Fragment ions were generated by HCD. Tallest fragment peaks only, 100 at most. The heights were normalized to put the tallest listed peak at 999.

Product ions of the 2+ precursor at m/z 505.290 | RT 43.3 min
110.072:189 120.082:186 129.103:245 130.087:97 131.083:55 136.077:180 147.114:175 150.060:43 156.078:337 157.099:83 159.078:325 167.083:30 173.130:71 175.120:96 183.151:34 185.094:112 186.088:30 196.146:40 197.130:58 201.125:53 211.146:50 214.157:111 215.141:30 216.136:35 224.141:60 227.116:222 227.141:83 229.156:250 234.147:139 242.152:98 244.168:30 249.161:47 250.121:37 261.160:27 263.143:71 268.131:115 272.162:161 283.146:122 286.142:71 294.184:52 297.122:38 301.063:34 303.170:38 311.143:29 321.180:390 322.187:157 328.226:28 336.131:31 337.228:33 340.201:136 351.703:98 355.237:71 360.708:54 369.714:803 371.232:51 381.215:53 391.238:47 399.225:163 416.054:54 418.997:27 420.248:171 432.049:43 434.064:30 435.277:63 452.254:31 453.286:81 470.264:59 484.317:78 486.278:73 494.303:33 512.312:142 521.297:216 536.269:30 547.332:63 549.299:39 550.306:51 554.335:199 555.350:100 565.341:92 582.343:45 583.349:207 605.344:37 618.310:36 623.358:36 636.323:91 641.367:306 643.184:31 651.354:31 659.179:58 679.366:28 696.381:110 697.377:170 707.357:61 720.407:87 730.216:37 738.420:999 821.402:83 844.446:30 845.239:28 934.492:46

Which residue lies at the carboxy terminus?
H, histidine.

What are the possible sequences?
TGLPSTLLAH (confident, 99%)

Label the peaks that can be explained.
110.07 = immonium H; 131.08 = a2; 156.08 = y1; 157.10 = int PS-CO; 159.08 = b2; 167.08 = int PS-H2O; 183.15 = int LP-CO; 185.09 = int PS; 197.13 = int TL-H2O; 211.15 = int LP; 215.14 = int TL; 227.12 = y2; 244.17 = a3; 268.13 = int PST-H2O; 272.16 = b3; 286.14 = int PST; 322.19 = y3-H2O; 328.23 = int TLL; 340.20 = y3; 360.71 = y7-H2O++; 369.71 = y7++; 399.23 = int LPST; 435.28 = y4-H2O; 453.29 = y4; 512.31 = int PSTLL; 554.34 = y5; 583.35 = int PSTLLA; 623.36 = y6-H2O; 641.37 = y6; 720.41 = y7-H2O; 738.42 = y7

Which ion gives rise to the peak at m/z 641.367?
The ion at m/z 641.367 is y6, corresponding to the last 6 residues (STLLAH), charge 1+.

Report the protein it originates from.
Epidermal growth factor receptor substrate 15 (EPS15, P42566), residues 255 to 264.

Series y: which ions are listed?
y1, y2, y3, y4, y5, y6 and y7.

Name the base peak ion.
The signal at m/z 738.420 is annotated y7: the last 7 residues (PSTLLAH), charge 1+.